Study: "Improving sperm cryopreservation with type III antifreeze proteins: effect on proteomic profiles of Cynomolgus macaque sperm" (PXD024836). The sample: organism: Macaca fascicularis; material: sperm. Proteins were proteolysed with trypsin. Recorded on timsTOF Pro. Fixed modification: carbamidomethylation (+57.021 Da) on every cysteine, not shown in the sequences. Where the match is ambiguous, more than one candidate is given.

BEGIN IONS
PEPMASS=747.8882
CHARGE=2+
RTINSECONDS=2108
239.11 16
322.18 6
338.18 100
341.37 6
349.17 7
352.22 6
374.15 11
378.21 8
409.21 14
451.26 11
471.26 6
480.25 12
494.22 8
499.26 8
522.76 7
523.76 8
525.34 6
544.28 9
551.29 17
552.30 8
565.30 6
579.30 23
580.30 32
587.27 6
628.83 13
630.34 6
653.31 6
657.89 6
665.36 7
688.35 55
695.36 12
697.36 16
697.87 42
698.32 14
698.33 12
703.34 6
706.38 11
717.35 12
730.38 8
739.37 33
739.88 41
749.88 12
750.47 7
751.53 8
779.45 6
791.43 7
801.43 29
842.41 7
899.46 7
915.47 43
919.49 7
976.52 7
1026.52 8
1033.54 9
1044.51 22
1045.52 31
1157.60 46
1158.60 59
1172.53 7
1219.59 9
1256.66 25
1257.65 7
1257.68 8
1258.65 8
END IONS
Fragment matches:
409.21 y3
480.25 y4
551.29 y5
688.35 y6
801.43 y7
915.47 y8
1044.51 y9
522.76 y9²⁺
1256.66 y11
628.83 y11²⁺
697.36 y12²⁺
239.11 b2
338.18 b3
451.26 b4
580.30 b5
1157.60 b11
579.30 b11²⁺
499.26 b9-H2O²⁺
739.37 prec-NH3²⁺
322.18 int(LHA)
739.88 prec-NH3²⁺ 13C
1158.60 b11 13C
What it could be:
1. THVIENLHAAAYR [0.99]
PTMs: none; Elemental formula: C66H103N21O19; Calculated monoisotopic mass: 1493.7739 Da; Bonds covered: 11 of 12; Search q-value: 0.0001; Precursor neutral mass: 1493.762 Da